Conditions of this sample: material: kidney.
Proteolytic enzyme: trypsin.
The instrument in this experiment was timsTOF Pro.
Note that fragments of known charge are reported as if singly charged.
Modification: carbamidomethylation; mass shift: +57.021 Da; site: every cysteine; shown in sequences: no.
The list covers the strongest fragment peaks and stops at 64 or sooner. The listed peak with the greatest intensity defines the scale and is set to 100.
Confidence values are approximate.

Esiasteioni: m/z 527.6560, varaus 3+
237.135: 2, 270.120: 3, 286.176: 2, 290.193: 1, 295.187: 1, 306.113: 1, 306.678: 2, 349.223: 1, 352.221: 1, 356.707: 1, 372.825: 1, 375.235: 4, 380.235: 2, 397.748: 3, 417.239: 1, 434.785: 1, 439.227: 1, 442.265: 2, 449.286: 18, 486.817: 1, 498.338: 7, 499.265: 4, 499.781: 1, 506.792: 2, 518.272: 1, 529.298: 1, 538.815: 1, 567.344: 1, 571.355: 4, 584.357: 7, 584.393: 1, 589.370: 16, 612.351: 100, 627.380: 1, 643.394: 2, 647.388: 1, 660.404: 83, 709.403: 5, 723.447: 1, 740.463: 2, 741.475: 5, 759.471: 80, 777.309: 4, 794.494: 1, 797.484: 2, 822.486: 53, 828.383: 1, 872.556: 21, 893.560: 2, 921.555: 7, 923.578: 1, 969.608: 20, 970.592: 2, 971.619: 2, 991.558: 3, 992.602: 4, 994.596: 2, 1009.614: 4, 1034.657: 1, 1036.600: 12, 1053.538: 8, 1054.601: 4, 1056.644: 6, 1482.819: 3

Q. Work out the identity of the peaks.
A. 375.24 [y3 +SLR] | 589.37 [y4 +K(+86.04)] | 295.19 [y4 2+] | 660.40 [y5 +A] | 759.47 [y6 +V] | 380.24 [y6 2+] | 872.56 [y7 +L] | 969.61 [y8 +P] | 237.14 [b2 +HV] | 449.29 [b4 +VL] | 612.35 [b5 +Y] | 306.68 [b5 2+] | 709.40 [b6 +P] | 822.49 [b7 +L] | 921.56 [b8 +V] | 992.60 [b9 +A] | 647.39 [b11 2+ +K(+86.04)S] | 571.36 [y4-H2O] | 584.36 [a5] | 794.49 [a7] | 893.56 [a8] | 286.18 [AK(+86.04) internal]

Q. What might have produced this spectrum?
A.
* HVVLYPLVAK(+86.04)SLR (fairly high)

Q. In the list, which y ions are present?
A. y3, y4, y5, y6, y7 and y8.